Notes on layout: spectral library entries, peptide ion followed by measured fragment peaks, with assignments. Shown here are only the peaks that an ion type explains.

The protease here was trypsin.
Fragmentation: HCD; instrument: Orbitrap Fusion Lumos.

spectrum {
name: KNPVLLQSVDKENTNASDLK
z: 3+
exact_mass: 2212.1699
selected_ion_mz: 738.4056
mass/charge;relative abundance;ion
129.103;100;y1-H2O
147.114;20;y1
169.135;19;internal-PV-CO
197.130;31;internal-PV
226.121;29;b2-NH3
243.148;21;b2
260.199;39;y2
310.215;31;internal-PVL
311.174;18;internal-NPV
375.228;7;y3
423.302;7;internal-PVLL
424.259;11;internal-NPVL
552.357;11;b5
647.342;9;y6
665.438;9;b6
710.860;9;y13++
748.392;8;y7
766.370;10;y14-NH3++
774.900;10;y14++
831.433;19;y15++
862.431;19;y8
887.964;24;y16++
937.511;9;y17++
973.474;9;y9-H2O
977.024;9;y18-H2O++
977.514;18;b18++
986.032;59;y18++
991.483;22;y9
1043.055;13;y19++
1119.585;17;y10
1234.595;19;y11
1333.664;7;y12
1402.666;7;y13-H2O
1420.704;20;y13
1531.709;8;y14-NH3
}
Confidence: near certain

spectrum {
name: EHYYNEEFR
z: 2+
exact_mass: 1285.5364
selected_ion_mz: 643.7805
mass/charge;relative abundance;ion
110.072;12;H immonium
136.076;6;Y immonium
175.121;10;y1
239.114;7;a2
249.100;56;b2-H2O
267.111;44;b2
273.134;4;internal-HY-CO
301.131;5;internal-HY
305.165;4;y2-NH3
322.190;23;y2
412.165;15;b3-H2O
430.176;17;b3
451.234;6;y3
579.258;13;y8++
580.279;5;y4
634.775;5;parent-H2O++
677.299;5;y5-NH3
694.321;19;y5
857.385;61;y6
1003.430;4;y7-NH3
1020.450;100;y7
}
Confidence: near certain